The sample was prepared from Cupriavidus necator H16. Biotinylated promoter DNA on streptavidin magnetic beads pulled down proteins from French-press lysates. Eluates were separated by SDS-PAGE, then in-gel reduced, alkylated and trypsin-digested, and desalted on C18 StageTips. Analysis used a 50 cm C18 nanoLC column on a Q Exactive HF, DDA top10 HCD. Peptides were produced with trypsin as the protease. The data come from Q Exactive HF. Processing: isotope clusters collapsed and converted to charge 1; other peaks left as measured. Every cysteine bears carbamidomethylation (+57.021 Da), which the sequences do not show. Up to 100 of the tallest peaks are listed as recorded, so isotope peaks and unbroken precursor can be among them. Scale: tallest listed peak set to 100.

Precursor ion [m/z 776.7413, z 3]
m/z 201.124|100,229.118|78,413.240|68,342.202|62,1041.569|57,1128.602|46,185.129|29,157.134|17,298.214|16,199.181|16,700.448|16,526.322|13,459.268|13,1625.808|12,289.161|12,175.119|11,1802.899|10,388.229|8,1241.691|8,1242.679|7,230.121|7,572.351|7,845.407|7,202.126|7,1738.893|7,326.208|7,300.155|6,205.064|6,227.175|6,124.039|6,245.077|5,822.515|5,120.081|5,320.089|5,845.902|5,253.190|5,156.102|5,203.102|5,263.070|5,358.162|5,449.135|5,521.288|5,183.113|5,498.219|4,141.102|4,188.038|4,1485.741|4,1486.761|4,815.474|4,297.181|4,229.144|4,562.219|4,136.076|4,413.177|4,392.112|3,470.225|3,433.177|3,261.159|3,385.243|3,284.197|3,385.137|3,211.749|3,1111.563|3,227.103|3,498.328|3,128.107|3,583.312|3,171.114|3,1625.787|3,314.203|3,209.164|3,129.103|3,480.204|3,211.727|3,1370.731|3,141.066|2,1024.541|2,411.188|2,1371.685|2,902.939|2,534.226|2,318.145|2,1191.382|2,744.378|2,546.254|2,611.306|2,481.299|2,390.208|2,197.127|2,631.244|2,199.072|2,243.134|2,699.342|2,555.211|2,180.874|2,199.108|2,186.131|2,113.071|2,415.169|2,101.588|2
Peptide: DIIAILGM(+15.99)DELSPEDKLAVNR (0.99)
Mods: oxidation on M8; Calculated mass: 2327.2043 Da; Error: -0.9 ppm; Bond coverage: 17 of 20; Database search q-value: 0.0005; From protein: ATP synthase subunit beta (atpD, Q0K5M7); Protein positions: 379-399; Taxon: Cupriavidus necator; Observed mass: 2327.202 Da; Stretches of unproven order: D1-I2, G7-M8, P13-E14
Fragment ions:
157.134,IA-CO internal
171.114,LG internal
175.119,y1
185.129,IA internal
186.131,IA internal isotope
199.108,PE-CO internal
199.181,II-CO internal
201.124,a2
202.126,a2 isotope
205.064,GM(+15.99) internal
227.103,PE internal
227.175,II internal
229.118,b2
230.121,b2 isotope
243.134,EL internal
245.077,DE internal
263.070,M(+15.99)D internal
284.197,ILG internal
289.161,y2
298.214,IIA internal
314.203,a3
320.089,GM(+15.99)D internal
342.202,b3
358.162,DEL internal
385.243,a4
388.229,y3
392.112,M(+15.99)DE internal
413.240,b4
433.177,LGM(+15.99)D internal
449.135,GM(+15.99)DE internal
459.268,y4
470.225,PEDK internal
498.328,a5
521.288,y9²⁺
526.322,b5
572.351,y5
583.312,PEDKL internal
700.448,y6
815.474,y7
845.407,y15²⁺
845.902,y15²⁺ isotope
1024.541,y9-NH3
1041.569,y9
1128.602,y10
1241.691,y11
1370.731,y12
1485.741,y13
1625.808,y15-CH4SO
1738.893,y16-CH4SO
1802.899,y16